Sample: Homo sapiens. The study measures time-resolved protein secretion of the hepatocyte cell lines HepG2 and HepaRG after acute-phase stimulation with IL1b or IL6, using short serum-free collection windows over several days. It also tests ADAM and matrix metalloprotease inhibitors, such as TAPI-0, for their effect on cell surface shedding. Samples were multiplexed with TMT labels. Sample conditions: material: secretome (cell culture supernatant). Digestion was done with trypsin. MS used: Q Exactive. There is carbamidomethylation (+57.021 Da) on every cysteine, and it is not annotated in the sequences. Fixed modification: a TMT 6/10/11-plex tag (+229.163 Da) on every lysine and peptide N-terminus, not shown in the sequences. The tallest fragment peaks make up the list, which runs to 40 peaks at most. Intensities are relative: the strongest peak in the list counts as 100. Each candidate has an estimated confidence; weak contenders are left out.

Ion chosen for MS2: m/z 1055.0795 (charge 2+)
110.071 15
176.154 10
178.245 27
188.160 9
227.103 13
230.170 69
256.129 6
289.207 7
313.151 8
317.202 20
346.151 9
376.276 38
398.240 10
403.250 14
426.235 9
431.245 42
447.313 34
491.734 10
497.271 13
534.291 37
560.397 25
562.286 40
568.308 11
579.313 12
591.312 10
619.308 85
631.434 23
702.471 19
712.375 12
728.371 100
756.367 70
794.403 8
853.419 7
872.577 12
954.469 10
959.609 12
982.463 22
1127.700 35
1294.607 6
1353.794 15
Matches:
1. SNMGHPEPASGLAALAK 99%
Mods: only the fixed ones
Monoisotopic mass: 2108.1454 Da
Precursor error: -0.5 ppm
Explained intensity: 87%
Bond coverage: 15 of 16
Protein match: Fatty acid synthase (FASN, P49327)
Location: 327-343
Taxon: Homo sapiens
Precursor neutral mass: 2108.144 Da
Residues the ladder does not order: P8-A9
Marked peaks:
H immonium	110.071
int PE	227.103
intact tag	230.170
int PAS	256.129
a1+	289.207
int PASG	313.151
b1+	317.202
y1+	376.276
a2+	403.250
int PASGL	426.235
b2+	431.245
y2+	447.313
int PASGLA	497.271
a3+	534.291
y3+	560.397
b3+	562.286
a4+	591.312
b4+	619.308
y4+	631.434
y5+	702.471
a5+	728.371
b5+	756.367
b6+	853.419
y7+	872.577
a7+	954.469
y8+	959.609
b7+	982.463
y10+	1127.700
b11+	1294.607
y12+	1353.794